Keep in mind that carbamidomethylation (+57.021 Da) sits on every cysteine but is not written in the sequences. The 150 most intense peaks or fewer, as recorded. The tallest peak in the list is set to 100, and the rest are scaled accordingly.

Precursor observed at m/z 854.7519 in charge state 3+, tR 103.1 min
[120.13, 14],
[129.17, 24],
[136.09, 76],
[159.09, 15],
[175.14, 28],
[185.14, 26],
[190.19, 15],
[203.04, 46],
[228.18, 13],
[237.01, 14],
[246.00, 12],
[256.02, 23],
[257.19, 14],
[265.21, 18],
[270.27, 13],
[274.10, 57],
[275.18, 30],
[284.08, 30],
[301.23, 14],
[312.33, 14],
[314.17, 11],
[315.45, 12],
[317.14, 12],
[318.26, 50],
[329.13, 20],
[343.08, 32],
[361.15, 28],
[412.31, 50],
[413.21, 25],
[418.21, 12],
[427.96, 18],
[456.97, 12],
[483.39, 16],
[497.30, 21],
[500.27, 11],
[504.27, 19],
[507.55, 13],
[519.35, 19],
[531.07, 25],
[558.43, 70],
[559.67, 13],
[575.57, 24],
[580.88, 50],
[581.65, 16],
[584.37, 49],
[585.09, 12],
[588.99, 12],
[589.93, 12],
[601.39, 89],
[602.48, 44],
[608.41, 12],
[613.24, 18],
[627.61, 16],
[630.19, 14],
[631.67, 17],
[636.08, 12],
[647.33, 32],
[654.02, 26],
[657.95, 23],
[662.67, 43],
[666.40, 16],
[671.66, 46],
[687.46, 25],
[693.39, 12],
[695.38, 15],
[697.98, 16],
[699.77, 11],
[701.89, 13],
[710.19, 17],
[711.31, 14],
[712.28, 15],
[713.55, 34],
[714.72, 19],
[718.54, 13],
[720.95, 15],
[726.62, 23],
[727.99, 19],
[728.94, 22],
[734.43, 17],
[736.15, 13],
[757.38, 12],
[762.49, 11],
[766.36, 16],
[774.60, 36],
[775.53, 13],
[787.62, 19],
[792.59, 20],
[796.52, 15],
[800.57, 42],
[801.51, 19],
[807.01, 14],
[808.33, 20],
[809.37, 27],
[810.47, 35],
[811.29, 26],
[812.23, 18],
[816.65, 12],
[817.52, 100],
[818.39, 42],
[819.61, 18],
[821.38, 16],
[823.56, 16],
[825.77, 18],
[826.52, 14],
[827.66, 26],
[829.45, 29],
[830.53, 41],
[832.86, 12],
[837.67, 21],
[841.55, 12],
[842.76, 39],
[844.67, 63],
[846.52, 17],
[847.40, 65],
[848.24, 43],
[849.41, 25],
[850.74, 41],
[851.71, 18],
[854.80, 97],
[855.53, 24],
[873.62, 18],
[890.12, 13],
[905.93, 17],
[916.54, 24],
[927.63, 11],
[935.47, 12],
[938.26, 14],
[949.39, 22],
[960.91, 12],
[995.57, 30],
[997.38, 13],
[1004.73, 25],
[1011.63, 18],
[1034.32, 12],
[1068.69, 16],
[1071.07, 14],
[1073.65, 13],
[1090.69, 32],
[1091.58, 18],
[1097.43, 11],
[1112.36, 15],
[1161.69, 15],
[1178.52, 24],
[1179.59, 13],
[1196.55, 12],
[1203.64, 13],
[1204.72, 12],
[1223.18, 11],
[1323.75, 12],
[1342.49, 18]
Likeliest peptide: SDASGTTNIFTTYLSSVSEPWK(carb)K - 90%
PTMs: carbamylation on K22
Calculated mass: 2561.2286 Da
Intensity explained: 28%
Cleavages seen: 13 of 22
Observed mass: 2561.234 Da
What each peak is: F immonium (120.13), y1-H2O (129.17), Y immonium (136.09), W immonium (159.09), a2 (175.14), b2 (203.04), b3 (274.10), y2-NH3 or y4²⁺ (301.23), y2 (318.26), b4 (361.15), b5 (418.21), y3 (504.27), y4-NH3 (584.37), y4 (601.39), y4 13C (602.48), y12²⁺ or b8 (734.43), y6 (817.52), y6 13C (818.39), b9-H2O (829.45), b9 (847.40), b9 13C (848.24), b17²⁺ (873.62), y7 (916.54), y9 (1090.69), y9 13C (1091.58), b12 (1196.55), y10 (1203.64), y10 13C (1204.72)

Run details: The sample was sourced from Methylorubrum extorquens PA1. Recorded for this sample: strain: PA1; material: bacterial cells; setting: in planta (Arabidopsis thaliana phyllosphere). Enzyme used for proteolysis: trypsin. Instrument: Orbitrap Fusion (fragmentation by HCD). Fragment m/z values are accurate only to about 0.5.